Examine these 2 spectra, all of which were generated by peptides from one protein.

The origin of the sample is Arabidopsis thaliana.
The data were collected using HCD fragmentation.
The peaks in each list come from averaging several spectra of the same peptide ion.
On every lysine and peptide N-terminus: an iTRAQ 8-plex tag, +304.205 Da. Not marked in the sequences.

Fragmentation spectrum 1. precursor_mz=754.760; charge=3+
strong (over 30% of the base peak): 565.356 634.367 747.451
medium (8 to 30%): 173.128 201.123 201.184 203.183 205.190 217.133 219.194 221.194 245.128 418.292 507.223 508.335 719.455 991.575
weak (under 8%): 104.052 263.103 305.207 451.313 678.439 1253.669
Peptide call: LTDLPFFDLMSIGGK [0.99]
Ions assigned: immonium M at 104.052; int SI-CO at 173.128; int SI at 201.123; int PF-CO at 217.133; int PF at 245.128; int FD at 263.103; intact tag at 305.207; b(1) at 418.292; y(1) at 451.313; int PFFD at 507.223; y(2) at 508.335; y(3) at 565.356; b(3) at 634.367; y(4) at 678.439; a(4) at 719.455; b(4) at 747.451; b(6) at 991.575; b(8) at 1253.669

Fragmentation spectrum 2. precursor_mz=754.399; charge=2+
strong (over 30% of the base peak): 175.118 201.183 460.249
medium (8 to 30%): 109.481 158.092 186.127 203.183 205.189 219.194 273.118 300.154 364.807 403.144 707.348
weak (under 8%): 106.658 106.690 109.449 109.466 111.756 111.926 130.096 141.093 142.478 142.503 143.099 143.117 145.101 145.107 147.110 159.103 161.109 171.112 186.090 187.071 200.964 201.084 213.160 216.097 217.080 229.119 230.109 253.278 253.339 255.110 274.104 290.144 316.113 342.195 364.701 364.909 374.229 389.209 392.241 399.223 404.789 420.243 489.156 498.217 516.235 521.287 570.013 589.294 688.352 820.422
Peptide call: SEGELVEAVDR [0.99]
Ions assigned: y(1)-NH3 at 158.092; y(1) at 175.118; y(2)-NH3 at 273.118; y(2) at 290.144; int GEL at 300.154; int EGE at 316.113; int ELV at 342.195; y(3) at 389.209; b(1) at 392.241; int GELV at 399.223; y(4) at 460.249; b(2) at 521.287; y(5) at 589.294; y(6) at 688.352; b(4) at 707.348; b(5) at 820.422

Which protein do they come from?
Protoporphyrinogen oxidase 1, chloroplastic (PPOX1, P55826).

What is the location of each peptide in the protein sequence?
LTDLPFFDLMSIGGK (159-173), SEGELVEAVDR (439-449).

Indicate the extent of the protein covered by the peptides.
The coverage comes to 26 of 537 residues, or 5%.